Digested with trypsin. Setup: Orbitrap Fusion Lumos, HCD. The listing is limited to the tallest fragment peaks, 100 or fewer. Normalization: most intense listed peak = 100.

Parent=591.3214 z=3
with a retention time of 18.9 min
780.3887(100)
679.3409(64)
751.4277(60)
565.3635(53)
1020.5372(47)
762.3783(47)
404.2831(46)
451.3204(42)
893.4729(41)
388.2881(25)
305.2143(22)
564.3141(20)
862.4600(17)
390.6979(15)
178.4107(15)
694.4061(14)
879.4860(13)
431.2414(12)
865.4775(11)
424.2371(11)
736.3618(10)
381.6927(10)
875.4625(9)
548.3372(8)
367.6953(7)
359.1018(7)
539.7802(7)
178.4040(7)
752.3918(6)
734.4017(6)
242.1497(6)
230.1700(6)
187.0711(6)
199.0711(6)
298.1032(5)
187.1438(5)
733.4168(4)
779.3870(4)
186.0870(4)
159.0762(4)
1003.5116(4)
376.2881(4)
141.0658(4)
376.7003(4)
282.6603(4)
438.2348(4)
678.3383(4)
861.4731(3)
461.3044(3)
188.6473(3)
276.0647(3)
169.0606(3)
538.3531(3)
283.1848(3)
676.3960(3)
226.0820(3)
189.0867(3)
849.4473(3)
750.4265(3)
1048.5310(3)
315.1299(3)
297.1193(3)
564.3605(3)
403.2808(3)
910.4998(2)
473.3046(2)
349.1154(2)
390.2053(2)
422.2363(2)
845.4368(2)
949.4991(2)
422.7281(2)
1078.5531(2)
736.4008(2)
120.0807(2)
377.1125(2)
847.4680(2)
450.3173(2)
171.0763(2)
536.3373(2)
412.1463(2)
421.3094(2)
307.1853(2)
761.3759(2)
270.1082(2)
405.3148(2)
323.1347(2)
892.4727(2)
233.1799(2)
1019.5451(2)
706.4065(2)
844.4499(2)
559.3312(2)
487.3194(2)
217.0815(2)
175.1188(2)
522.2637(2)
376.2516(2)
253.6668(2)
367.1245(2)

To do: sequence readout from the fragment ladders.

A neutral mass of 1770.942 Da follows from the precursor at m/z 591.3214 with charge 3+.

The y ions, taken from the C-terminus, build up from water plus a proton (19.018):
y1 451.3204: +432.3026 = K(+304.21)
y2 565.3635: +114.0431 = N
y3 694.4061: +129.0426 = E
y4 751.4277: +57.0216 = G
y5 879.4860: +128.0583 = Q
Going from the last y ion to the whole peptide (MH+): 892.46 = a stretch that the mass alone does not identify

Reading from the N-terminal end, the b series starts at a proton (1.007):
b1 404.2831: +403.2758 = V with the terminal +304.21
b2 564.3141: +160.0310 = C(+57.02)
b3 679.3409: +115.0268 = D
b4 780.3887: +101.0478 = T
b5 893.4729: +113.0842 = L/I
b7 1078.5531: +185.0802 = a gap, perhaps A + N, or G + Q
MH+ less water exceeds the last b ion by 675.39, corresponding to a stretch that the mass alone does not identify

The sequence assigned to this spectrum is (+304.21)-VC(+57.02)DTLQGENK(+304.21), and its computed mass is 1770.943 Da. Caveat: nothing in these steps tells L from I.

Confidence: 99%
Peak labels:
  780.3887 b4
  679.3409 b3
  751.4277 y4
  565.3635 y2
  762.3783 b4-18
  404.2831 b1
  451.3204 y1
  893.4729 b5
  305.2143 tag ion
  564.3141 b2
  862.4600 y5-17
  694.4061 y3
  879.4860 y5
  431.2414 y5-18^2+
  865.4775 a5
  875.4625 b5-18
  548.3372 y2-17
  359.1018 C(+57.02)DT-18 internal
  752.3918 a4
  734.4017 y4-17
  242.1497 LQ internal
  187.0711 GE internal
  199.0711 DT-18 internal
  733.4168 y4-18
  186.0870 QG internal
  159.0762 GE-28 internal
  1003.5116 b6-18
  376.2881 a1
  861.4731 y5-18
  276.0647 C(+57.02)D internal
  169.0606 GE-18 internal
  283.1848 y2^2+
  676.3960 y3-18
  189.0867 DT-28 internal
  315.1299 QGE internal
  297.1193 QGE-18 internal
  1078.5531 b7
  377.1125 C(+57.02)DT internal
  217.0815 DT internal